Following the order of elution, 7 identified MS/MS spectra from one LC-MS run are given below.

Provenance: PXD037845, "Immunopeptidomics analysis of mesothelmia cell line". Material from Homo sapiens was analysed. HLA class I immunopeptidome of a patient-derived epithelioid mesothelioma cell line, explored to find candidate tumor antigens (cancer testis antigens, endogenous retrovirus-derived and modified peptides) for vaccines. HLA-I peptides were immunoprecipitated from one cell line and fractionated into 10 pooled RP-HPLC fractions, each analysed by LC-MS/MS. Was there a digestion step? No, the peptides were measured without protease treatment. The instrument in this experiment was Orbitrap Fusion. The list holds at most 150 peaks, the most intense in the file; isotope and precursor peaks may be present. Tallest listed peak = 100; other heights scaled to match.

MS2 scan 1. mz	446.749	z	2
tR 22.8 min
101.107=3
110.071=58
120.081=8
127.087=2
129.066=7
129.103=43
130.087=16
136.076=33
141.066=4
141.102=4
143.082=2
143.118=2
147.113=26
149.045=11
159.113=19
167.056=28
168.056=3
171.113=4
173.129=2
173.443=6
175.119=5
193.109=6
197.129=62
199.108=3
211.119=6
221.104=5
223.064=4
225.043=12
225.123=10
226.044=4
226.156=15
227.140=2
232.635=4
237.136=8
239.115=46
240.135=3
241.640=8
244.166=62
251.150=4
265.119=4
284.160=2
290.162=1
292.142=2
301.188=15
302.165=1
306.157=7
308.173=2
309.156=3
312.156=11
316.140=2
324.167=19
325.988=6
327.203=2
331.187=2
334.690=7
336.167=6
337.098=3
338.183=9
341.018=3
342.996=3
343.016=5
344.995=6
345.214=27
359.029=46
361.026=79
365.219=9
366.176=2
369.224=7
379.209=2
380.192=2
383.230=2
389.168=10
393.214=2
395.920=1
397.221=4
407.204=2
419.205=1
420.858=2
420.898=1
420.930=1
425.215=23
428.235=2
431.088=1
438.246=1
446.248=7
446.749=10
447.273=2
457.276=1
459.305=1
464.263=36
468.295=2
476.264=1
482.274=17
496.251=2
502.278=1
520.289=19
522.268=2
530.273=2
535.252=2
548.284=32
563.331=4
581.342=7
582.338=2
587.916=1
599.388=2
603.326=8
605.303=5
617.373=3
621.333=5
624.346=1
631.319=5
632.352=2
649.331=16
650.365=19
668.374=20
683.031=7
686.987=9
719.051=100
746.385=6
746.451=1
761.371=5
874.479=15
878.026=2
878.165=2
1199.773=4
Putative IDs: {"[Gln->pyro-Glu]-QLSVHTPK": "99%"}
Bonds covered: 6 of 7 | Order not fixed by the main ion series: Q1-L2
Identified fragments: 244.166: y2, 197.129: a2, 110.071: immonium H, 129.103: y1-H2O, 464.263: y4-H2O, 548.284: b5, 345.214: y3, 147.113: y1, 425.215: internal SVHT, 668.374: y6, 324.167: internal SVH, 520.289: a5, 650.365: y6-H2O, 482.274: y4, 649.331: b6, 130.087: y1-NH3, 226.156: y2-H2O, 312.156: b3, 446.749: precursor++, 225.123: b2, 338.183: internal VHT, 241.640: y4++, 581.342: y5, 334.690: y6++, 306.157: internal SVH-H2O, 336.167: internal HTP, 746.385: b7, 621.333: a6, 631.319: b6-H2O, 563.331: y5-H2O, 232.635: y4-H2O++, 101.107: immonium K, 327.203: y3-H2O, 227.140: y2-NH3, 284.160: a3, 530.273: b5-H2O, 393.214: b4-H2O

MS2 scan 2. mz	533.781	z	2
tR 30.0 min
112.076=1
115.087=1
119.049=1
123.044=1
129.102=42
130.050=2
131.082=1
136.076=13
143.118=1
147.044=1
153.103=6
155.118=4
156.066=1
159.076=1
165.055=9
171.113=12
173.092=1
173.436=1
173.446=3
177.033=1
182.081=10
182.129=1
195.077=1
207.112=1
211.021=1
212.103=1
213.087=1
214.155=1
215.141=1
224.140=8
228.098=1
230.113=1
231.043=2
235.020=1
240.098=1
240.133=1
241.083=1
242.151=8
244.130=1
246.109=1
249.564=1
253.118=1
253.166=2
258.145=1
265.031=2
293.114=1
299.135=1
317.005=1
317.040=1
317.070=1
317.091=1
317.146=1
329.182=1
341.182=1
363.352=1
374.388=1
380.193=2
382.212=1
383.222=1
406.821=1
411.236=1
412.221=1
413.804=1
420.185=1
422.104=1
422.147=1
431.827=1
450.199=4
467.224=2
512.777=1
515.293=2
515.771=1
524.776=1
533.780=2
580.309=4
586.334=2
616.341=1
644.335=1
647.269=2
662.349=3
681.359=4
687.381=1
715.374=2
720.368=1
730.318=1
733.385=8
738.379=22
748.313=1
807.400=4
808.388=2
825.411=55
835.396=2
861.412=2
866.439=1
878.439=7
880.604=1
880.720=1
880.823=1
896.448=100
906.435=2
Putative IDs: {"[Acetyl]-KASGTLREY": "99%"}
Bonds covered: 7 of 8 | Order not fixed by the main ion series: R7-E8
Identified fragments: 896.448: y8, 825.411: y7, 738.379: y6, 136.076: immonium Y, 171.113: b1, 182.081: y1, 224.140: b2-H2O, 242.151: b2, 878.439: y8-H2O, 580.309: y4, 450.199: y3-NH3, 681.359: y5, 807.400: y7-H2O, 467.224: y3, 533.780: precursor++, 808.388: y7-NH3, 524.776: precursor-H2O++, 159.076: internal AS, 293.114: y2-H2O, 214.155: a2, 143.118: a1, 720.368: y6-H2O, 341.182: y5++, 228.098: internal SGT-H2O, 131.082: internal AS-CO, 329.182: b3, 317.146: internal ASGT, 246.109: internal SGT, 244.130: b5++, 215.141: internal TL

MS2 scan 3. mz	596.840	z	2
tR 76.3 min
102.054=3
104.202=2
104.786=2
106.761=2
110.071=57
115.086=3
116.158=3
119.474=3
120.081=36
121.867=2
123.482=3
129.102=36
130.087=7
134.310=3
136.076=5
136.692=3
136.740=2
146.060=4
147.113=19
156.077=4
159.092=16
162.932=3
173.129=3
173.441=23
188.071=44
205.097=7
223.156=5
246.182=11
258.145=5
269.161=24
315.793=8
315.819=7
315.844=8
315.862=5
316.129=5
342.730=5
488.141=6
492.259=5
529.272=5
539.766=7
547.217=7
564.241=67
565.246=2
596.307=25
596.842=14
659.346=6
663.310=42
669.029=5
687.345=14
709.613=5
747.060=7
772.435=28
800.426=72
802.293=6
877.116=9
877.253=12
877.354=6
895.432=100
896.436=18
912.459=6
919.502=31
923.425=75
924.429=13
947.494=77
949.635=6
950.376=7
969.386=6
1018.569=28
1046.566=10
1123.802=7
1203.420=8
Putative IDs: {"GSLRDSALFVK": "99%"}
Bonds covered: 6 of 10 | Order not fixed by the main ion series: G1-L3, R4-D5, S6-A7
Identified fragments: 947.494: b9, 800.426: b8, 129.102: y1-H2O, 120.081: immonium F, 919.502: a9, 772.435: a8, 1018.569: a10, 147.113: y1, 596.842: precursor++, 687.345: b7, 246.182: y2, 1046.566: b10, 130.087: y1-NH3, 659.346: a7, 529.272: b5, 258.145: b3

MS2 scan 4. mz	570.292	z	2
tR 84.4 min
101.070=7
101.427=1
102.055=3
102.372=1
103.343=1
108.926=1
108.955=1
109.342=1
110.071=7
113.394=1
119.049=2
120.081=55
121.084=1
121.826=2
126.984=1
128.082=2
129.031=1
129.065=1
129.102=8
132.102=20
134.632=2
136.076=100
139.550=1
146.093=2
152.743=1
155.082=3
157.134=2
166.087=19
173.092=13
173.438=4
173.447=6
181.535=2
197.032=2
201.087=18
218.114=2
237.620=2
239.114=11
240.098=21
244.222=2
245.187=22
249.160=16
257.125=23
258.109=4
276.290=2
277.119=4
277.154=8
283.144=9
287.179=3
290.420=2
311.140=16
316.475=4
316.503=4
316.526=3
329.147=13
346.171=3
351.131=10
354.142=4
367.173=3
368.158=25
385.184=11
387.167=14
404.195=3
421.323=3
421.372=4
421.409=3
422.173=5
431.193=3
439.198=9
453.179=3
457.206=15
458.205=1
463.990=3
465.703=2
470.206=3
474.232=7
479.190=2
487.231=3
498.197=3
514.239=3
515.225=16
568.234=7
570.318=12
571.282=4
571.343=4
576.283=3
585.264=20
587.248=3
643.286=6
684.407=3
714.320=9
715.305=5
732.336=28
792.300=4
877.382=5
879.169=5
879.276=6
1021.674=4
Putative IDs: {"AEQQQFYLL": "99%"}
Bonds covered: 7 of 8 | Order not fixed by the main ion series: A1-E2
Identified fragments: 136.076: immonium Y, 120.081: immonium F, 732.336: b6, 257.125: internal QQ, 245.187: y2, 240.098: internal EQ-H2O, 585.264: b5, 132.102: y1, 201.087: b2, 249.160: internal YL-CO, 311.140: b3-H2O, 457.206: b4, 329.147: b3, 173.092: a2, 385.184: internal QQQ, 714.320: b6-H2O, 439.198: b4-H2O, 277.154: internal YL, 568.234: b5-NH3, 715.305: b6-NH3, 877.382: b7-H2O, 258.109: internal EQ, 102.055: immonium E, 404.195: internal QQF, 458.205: b4 isotope, 121.084: immonium F isotope

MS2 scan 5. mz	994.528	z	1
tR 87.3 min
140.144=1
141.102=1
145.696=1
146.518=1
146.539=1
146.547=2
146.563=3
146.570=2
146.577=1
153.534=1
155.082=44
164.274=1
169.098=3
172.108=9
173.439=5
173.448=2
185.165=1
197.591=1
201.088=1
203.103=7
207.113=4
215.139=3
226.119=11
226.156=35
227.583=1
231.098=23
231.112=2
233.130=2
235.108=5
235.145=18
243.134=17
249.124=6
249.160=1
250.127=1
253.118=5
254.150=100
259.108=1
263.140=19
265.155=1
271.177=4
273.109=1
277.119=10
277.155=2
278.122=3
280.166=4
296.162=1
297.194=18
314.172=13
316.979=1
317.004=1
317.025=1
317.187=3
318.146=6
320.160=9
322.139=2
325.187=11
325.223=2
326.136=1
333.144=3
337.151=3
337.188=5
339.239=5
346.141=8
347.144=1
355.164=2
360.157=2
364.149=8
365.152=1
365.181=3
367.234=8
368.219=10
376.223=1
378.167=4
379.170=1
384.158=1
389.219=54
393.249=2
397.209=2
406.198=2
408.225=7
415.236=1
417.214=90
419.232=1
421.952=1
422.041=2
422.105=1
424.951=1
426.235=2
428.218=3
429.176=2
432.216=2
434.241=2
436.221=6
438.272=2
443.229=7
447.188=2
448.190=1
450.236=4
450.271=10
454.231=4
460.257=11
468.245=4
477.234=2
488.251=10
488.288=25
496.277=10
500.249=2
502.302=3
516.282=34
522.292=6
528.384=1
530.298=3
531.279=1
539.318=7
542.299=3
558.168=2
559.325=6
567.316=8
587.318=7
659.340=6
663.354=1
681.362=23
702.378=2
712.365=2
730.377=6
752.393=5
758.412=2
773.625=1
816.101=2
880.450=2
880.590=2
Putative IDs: {"LEAPGVYVF": "90%"}
Bonds covered: 5 of 8 | Order not fixed by the main ion series: L1-E2, P4-G5, V8-F9
Identified fragments: 681.362: y6, 243.134: b2, 314.172: b3, 567.316: b6, 539.318: a6, 730.377: b7, 752.393: y7, 450.236: b5-H2O, 468.245: b5, 215.139: a2, 428.218: y3, 712.365: b7-H2O, 702.378: a7, 265.155: y2

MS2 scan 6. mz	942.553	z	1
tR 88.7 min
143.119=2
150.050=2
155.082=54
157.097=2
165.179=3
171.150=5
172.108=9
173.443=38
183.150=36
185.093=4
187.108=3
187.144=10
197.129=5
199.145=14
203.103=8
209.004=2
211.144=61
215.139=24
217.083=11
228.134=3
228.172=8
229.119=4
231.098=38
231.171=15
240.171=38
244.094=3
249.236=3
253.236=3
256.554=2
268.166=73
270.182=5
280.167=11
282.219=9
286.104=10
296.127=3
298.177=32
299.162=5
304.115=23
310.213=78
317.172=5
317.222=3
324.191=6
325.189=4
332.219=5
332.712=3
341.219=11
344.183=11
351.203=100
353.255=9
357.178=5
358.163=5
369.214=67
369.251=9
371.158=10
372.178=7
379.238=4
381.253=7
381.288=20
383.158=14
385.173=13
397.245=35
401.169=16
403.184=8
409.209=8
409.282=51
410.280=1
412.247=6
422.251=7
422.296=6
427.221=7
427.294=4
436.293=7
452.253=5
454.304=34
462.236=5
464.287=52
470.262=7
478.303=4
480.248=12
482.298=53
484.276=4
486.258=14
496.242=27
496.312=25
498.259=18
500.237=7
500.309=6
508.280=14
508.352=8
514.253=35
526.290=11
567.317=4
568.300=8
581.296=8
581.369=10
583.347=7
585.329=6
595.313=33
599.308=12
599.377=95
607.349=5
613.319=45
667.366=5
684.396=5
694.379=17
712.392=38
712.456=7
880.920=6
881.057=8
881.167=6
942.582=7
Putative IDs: {"TEIPGITLV": "90%"}
Bonds covered: 5 of 8 | Order not fixed by the main ion series: T1-E2, P4-G5, L8-V9
Identified fragments: 599.377: y6, 231.098: b2, 712.392: b7, 498.259: b5, 694.379: b7-H2O, 231.171: y2, 480.248: b5-H2O, 344.183: b3, 581.369: y6-H2O, 203.103: a2, 470.262: a5, 712.456: y7, 684.396: a7, 332.219: y3, 427.294: y4-H2O
Another precursor seems to contribute: SESPIVVVL, charge 1, m/z 942.55; its peaks: 217.083: b2, 304.115: b3, 401.169: b4, 514.253: b5, 613.319: b6

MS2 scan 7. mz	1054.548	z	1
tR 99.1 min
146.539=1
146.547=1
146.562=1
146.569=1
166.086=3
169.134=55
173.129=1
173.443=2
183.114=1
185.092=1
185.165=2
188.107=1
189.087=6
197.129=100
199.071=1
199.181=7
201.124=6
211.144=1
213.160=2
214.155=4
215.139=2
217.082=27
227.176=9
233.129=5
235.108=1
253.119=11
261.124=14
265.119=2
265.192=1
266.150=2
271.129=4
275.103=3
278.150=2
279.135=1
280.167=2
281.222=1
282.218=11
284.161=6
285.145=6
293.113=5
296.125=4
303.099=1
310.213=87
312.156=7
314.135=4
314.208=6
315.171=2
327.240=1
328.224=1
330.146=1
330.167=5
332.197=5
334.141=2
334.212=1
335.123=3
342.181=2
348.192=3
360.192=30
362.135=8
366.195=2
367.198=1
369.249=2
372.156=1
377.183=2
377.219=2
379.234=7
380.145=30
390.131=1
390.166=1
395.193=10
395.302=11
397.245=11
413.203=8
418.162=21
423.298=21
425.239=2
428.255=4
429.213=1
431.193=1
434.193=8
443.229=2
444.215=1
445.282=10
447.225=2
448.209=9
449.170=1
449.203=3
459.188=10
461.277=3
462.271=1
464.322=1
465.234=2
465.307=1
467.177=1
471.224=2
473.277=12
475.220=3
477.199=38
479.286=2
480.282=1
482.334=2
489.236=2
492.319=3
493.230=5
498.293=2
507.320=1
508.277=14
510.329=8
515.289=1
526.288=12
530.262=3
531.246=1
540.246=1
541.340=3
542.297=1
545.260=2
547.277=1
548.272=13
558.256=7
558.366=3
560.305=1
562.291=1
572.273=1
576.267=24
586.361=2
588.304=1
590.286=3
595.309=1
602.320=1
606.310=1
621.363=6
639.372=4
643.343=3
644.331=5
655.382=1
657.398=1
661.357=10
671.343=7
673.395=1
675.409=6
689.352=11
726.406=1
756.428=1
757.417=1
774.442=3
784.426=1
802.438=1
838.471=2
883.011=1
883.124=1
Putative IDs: {"SEYPVILSF": "99%"}
Bonds covered: 7 of 8 | Order not fixed by the main ion series: S1-E2
Identified fragments: 310.213: internal PVI, 477.199: b4, 380.145: b3, 360.192: internal YPV, 217.082: b2, 576.267: b5, 423.298: internal PVIL, 548.272: a5, 473.277: internal YPVI, 253.119: y2, 689.352: b6, 459.188: b4-H2O, 661.357: a6, 510.329: internal PVILS, 558.256: b5-H2O, 671.343: b6-H2O, 314.208: internal ILS, 189.087: a2, 675.409: y6, 449.203: a4, 461.277: y4-H2O, 166.086: y1, 348.192: y3-H2O, 774.442: a7, 479.286: y4, 838.471: y7, 489.236: internal EYPV, 372.156: internal EYP-H2O, 390.166: internal EYP, 802.438: b7, 235.108: y2-H2O, 657.398: y6-H2O, 784.426: b7-H2O